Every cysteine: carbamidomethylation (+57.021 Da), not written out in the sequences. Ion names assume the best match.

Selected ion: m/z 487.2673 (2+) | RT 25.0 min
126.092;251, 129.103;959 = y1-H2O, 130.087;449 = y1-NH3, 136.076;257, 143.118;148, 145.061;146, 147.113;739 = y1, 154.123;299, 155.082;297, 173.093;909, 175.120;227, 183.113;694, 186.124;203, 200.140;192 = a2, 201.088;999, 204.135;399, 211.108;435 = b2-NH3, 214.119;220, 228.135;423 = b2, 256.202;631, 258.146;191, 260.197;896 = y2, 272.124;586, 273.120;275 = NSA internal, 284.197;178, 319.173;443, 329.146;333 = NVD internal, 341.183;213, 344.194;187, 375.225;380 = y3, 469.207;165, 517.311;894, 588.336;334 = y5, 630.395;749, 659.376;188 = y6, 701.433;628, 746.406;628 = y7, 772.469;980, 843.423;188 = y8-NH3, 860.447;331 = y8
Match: LNSANVDIK
Estimated probability: 0.99
Could also be: none found
Mods: none; Error: -4.1 ppm; Matched intensity: 38%; Bond coverage: 7 of 8; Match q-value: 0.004; Observed mass: 972.520 Da

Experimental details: Cell pellets lysed by bead beating in TEAB/NaDOC/B-PER, TCA precipitation, reduction, alkylation, trypsin digestion, HLB SPE; nanoLC C18 (EASY-nLC 1200) with Q Exactive Plus Orbitrap, DDA top 10, label-free quantification. Sample details: organism: Clostridium kluyveri-dominated enrichment culture; material: cell pellet; medium: mineral medium. Digest: trypsin. Frag. method: HCD.